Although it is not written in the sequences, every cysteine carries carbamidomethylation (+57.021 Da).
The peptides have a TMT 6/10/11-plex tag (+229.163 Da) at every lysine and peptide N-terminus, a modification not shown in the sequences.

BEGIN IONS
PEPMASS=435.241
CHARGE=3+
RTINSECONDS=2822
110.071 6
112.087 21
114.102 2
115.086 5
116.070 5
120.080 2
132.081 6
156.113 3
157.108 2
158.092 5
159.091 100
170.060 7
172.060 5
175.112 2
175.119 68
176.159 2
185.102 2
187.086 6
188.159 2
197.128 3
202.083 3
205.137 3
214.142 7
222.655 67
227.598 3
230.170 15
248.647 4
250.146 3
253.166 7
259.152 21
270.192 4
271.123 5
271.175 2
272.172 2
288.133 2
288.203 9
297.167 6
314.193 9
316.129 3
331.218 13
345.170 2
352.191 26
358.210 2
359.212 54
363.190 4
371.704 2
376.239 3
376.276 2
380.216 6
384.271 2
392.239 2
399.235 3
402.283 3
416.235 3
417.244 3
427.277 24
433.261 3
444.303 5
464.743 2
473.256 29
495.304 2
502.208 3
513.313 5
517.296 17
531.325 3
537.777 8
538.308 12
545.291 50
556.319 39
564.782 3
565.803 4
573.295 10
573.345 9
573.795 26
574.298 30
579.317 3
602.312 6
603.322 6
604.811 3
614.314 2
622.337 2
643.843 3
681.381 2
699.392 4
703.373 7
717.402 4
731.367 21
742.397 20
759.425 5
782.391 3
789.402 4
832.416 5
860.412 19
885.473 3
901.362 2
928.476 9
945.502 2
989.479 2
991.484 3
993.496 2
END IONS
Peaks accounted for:
175.119,y1
331.218,y2
444.303,y3
222.655,y3++
573.345,y4
759.425,y5
380.216,y5++
945.502,y6
473.256,y6++
359.212,b1
545.291,b2
731.367,b3
860.412,b4
157.108,y1-H2O
158.092,y1-NH3
314.193,y2-NH3
427.277,y3-NH3
214.142,y3-NH3++
556.319,y4-NH3
742.397,y5-NH3
371.704,y5-NH3++
928.476,y6-NH3
464.743,y6-NH3++
517.296,a2
703.373,a3
832.416,a4
270.192,int. LR
288.133,int. WE-CO
316.129,int. WE
399.235,int. ELR
502.208,int. WWE
112.087,immonium R-NH3
159.091,immonium W
230.170,cleaved tag
Proposed peptide: EWWELRR (very strong)
Mods: only the fixed ones
Theoretical neutral mass: 1302.7036 Da
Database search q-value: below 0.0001

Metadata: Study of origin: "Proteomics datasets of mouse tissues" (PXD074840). Taxon: Mus musculus. Sample details: strain: C57BL/6N; sex: male and female mixed in TMT set. Proteolytic enzyme: trypsin. Fragmentation by HCD; spectra measured on Orbitrap Exploris 240.